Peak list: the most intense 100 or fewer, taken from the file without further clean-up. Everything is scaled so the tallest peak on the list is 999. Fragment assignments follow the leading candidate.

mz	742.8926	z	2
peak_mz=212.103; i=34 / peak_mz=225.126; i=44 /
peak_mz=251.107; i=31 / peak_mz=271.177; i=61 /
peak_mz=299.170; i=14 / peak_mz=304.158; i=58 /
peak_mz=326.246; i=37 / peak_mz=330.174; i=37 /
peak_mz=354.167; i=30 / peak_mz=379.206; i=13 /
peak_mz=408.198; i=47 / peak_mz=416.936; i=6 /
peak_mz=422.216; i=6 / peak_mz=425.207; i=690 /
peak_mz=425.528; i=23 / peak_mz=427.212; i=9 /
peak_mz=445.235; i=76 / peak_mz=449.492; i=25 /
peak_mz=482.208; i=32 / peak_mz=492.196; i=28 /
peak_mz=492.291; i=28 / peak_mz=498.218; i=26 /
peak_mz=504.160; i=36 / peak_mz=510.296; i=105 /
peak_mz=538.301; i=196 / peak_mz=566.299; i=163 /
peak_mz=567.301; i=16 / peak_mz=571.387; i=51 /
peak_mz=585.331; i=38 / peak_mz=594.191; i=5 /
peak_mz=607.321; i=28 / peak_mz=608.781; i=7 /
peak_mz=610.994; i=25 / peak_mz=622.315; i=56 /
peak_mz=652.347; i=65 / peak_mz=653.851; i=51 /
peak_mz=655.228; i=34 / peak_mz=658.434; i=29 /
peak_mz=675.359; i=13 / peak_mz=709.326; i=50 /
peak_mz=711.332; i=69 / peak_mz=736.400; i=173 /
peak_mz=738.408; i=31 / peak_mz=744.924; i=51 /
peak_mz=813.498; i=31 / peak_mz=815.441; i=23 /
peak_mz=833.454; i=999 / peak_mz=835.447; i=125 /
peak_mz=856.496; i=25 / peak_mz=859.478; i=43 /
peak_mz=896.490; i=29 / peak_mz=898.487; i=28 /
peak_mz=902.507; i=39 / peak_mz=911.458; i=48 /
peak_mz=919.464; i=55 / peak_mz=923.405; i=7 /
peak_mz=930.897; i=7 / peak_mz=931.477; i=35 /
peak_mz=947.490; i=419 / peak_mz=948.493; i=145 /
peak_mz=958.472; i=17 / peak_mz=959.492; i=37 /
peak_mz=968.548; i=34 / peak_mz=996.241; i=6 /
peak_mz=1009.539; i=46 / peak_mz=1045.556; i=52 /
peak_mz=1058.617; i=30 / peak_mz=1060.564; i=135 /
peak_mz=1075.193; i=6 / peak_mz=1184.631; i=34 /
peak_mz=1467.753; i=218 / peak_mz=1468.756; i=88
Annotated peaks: [(304.158, "y2 +ER"), (566.299, "y4 +VY"), (736.400, "y6 +GI"), (833.454, "y7 +P"), (947.490, "y8 +N"), (1060.564, "y9 +I"), (225.126, "b2 +(-17.03)-QI"), (354.167, "b3 +E"), (425.207, "b4 +A"), (815.441, "y7-H2O"), (622.315, "y11-NH3++"), (212.103, "NP internal"), (299.170, "AIN internal"), (567.301, "y4 13C"), (948.493, "y8 13C")]
Leading candidate: (-17.03)-QIEAINPGIVYER
ID confidence: 0.99
Alternative assignments: none close
Mods: cyclisation to pyroglutamate on the N-terminus | Formula: C67H105N17O21 | Monoisotopic mass: 1483.7671 Da | Error: +2.4 ppm | Share of listed intensity explained: 55% | Bond coverage: 8 of 12 | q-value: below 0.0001 | From protein: DUF4272 domain-containing protein (Fjoh_4073, A5FCI8) | Location: 369-381 | Species: Flavobacterium johnsoniae | Stretches of unproven order: Q1-I2, G8-I9, V10-Y11, E12-R13

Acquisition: Sample: Flavobacterium johnsoniae. The peptides come from proteins digested with trypsin. The instrument was timsTOF Pro.